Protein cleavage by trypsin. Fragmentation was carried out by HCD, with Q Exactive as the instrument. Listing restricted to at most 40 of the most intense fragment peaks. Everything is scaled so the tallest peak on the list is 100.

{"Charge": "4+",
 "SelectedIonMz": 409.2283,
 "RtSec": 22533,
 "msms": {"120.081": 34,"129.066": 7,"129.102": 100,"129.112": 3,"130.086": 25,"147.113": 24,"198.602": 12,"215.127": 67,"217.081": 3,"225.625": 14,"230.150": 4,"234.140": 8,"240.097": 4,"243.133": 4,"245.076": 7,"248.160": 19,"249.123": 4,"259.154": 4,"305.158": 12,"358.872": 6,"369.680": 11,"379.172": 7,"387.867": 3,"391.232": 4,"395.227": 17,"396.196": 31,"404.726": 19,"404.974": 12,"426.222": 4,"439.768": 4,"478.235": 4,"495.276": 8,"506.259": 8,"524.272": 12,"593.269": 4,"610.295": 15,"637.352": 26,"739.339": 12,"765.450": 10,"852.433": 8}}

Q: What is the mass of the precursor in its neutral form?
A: Evaluating 4 × (m/z − 1.00728) gives 1632.884 Da.

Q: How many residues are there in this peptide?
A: Peptide length = 13 residues.

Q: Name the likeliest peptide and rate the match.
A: QQRVDELKLEFTK
Match confidence: 99%

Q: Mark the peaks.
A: y1 +K (147.11); y2 +T (248.16); y3 +F (395.23); y4 +E (524.27); y5 +L (637.35); y6 +K (765.45); y7^2 +L (439.77); y1-18 (129.10); y1-17 (130.09); y2-18 (230.15); y4-18 (506.26); b2-17 (240.10); b3-17 (396.20); b3-17^2 (198.60); b5-17 (610.30); b5-18^2 (305.16); b6-17 (739.34); b6-18^2 (369.68); b7-17 (852.43); b7-18^2 (426.22); p-18^4 (404.73); p-17^4 (404.97); internal DE-28 (217.08); internal EL (243.13); internal DE (245.08); internal FT (249.12); imm F (120.08); imm R (129.11)

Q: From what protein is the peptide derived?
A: Alpha-actinin (TRIADDRAFT_37811, B3S0V2, Trichoplax adhaerens), residues 500 to 512.

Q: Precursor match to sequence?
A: +0.4 ppm, based on a calculated m/z of 409.2282.

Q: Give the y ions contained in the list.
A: y1, y2, y3, y4, y5, y6 and y7.

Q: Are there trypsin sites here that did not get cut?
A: 2: after R3 and K8.